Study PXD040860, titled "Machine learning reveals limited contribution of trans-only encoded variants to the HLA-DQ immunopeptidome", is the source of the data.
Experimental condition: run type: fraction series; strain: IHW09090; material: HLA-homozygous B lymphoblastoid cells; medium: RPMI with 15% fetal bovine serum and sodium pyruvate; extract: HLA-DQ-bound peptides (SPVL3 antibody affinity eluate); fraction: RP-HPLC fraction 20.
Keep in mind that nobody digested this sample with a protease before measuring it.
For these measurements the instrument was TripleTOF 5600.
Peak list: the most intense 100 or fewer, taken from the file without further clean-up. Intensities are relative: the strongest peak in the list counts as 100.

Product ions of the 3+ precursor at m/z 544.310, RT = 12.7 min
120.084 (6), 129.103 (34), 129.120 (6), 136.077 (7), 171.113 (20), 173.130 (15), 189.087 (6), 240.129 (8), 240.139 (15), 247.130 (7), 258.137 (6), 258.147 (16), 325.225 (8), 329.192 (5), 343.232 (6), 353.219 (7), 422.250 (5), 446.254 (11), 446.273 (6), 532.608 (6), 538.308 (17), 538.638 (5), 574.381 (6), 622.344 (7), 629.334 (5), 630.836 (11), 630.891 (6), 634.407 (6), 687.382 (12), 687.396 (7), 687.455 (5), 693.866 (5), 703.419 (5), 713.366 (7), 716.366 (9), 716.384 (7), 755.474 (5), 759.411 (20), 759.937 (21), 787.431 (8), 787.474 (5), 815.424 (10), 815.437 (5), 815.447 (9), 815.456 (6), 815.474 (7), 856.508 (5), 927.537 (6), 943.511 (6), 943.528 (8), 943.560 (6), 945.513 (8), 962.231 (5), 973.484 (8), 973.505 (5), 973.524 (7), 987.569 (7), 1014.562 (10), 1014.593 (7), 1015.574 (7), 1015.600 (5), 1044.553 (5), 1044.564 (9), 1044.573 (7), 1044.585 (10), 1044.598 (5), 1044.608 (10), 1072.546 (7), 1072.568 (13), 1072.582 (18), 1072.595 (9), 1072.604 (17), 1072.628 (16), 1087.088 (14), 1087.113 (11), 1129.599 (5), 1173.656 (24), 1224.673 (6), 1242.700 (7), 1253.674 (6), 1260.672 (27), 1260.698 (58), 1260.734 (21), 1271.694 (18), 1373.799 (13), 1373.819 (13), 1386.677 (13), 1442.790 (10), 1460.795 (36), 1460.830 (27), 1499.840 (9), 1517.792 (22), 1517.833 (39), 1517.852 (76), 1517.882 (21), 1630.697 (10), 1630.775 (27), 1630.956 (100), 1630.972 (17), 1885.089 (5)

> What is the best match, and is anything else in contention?
IGSLSTGGRVSAVKADL (0.99)

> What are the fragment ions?
247.130: y2+, 446.254: y4+, 1072.604: y11+, 1173.656: y12+, 1260.698: y13+, 1373.799: y14+, 687.396: y14++, 1460.795: y15+, 1517.833: y16+, 759.411: y16++, 171.113: b2+, 258.147: b3+, 1499.840: b16+, 1242.700: y13-H2O+, 622.344: y13-NH3++, 1442.790: y15-H2O+, 240.139: b3-H2O+, 353.219: b4-H2O+, 538.308: precursor-H2O+++, 538.638: precursor-H2O+++ 13C

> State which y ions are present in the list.
y2, y4, y11, y12, y13, y14, y15 and y16.